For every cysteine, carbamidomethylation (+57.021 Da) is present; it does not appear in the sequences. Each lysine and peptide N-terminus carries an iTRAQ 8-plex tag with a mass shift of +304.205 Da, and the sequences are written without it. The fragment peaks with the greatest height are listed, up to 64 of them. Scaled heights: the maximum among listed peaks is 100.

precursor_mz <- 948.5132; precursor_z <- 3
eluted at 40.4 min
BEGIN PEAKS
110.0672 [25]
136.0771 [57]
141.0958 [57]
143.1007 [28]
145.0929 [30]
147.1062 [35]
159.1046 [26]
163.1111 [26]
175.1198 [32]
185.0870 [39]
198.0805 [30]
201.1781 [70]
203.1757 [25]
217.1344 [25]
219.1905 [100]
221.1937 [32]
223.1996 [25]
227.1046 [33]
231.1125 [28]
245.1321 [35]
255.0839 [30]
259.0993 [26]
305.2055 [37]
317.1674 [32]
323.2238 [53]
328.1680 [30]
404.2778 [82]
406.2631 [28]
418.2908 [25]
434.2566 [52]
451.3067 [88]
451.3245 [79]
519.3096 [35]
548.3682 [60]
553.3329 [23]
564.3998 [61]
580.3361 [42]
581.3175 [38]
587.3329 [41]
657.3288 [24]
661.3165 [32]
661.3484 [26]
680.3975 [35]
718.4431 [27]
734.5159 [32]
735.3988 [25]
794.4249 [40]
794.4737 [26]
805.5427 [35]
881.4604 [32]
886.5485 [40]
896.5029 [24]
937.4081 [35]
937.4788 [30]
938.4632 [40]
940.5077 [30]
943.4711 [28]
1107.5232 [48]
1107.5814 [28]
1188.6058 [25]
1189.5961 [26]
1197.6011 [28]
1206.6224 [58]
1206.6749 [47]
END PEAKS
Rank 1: EFVNSPEVPFTVDGSEAGILK
Confidence in the match: very strong
Calculated mass: 2842.5214 Da
Mass error: -1.3 ppm
Precursor neutral mass: 2842.518 Da
Fragment ions: y1 at 451.3245; y2 at 564.3998; b8 at 1206.6224; b1 at 434.2566; b4 at 794.4249; b2 at 581.3175; b3 at 680.3975; y5 at 805.5427; b5 at 881.4604; y4 at 734.5159; a1 at 406.2631; b7 at 1107.5814; b8-NH3 at 1189.5961; b8-H2O at 1188.6058; a2 at 553.3329

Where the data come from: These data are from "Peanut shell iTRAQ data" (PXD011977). In terms of species, the sample is from Arachis hypogaea. Experimental condition: run type: fraction series; material: shell; extract: high-pH reversed-phase peptide fraction; itraq channels: mixed treatment conditions. The proteins underwent trypsin digestion. MS used: TripleTOF 5600.